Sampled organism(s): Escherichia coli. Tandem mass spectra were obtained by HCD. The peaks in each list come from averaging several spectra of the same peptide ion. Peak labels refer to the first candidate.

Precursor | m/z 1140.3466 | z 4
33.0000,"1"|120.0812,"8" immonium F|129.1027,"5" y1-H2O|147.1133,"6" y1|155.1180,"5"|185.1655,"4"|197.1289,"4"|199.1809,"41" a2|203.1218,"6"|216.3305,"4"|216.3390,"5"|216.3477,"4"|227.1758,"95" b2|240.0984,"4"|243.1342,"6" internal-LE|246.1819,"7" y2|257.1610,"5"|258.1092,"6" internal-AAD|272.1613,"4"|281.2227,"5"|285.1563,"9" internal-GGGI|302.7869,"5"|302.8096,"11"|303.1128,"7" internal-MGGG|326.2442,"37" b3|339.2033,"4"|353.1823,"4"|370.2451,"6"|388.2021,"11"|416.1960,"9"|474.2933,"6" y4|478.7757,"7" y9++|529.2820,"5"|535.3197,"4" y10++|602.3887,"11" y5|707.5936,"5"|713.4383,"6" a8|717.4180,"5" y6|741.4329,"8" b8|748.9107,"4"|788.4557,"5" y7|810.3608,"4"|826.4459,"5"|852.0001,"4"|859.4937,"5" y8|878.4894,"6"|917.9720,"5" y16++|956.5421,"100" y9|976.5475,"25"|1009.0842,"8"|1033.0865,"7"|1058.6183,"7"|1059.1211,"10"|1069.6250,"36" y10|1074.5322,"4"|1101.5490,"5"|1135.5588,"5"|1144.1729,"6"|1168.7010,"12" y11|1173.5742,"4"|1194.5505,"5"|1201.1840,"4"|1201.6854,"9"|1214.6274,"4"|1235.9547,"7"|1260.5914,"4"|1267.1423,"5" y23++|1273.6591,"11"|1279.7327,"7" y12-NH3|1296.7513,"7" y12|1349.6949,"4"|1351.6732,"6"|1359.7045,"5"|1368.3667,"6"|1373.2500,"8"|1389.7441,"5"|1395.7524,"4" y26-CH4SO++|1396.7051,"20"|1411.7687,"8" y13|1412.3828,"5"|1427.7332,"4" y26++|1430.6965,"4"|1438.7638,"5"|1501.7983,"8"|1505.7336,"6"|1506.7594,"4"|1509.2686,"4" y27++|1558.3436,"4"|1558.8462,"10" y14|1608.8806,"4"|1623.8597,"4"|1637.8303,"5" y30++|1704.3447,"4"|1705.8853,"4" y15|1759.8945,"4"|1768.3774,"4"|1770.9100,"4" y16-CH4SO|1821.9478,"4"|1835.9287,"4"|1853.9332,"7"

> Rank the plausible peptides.
  LLVMGGGIIGLEMGTVYHALGSQIDVVEM[+15.9949]FDQVIPAADKDIVK (almost certain)

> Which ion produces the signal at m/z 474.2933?
The peak at m/z 474.2933 belongs to y4, i.e. the last 4 residues (DIVK), charge 1+.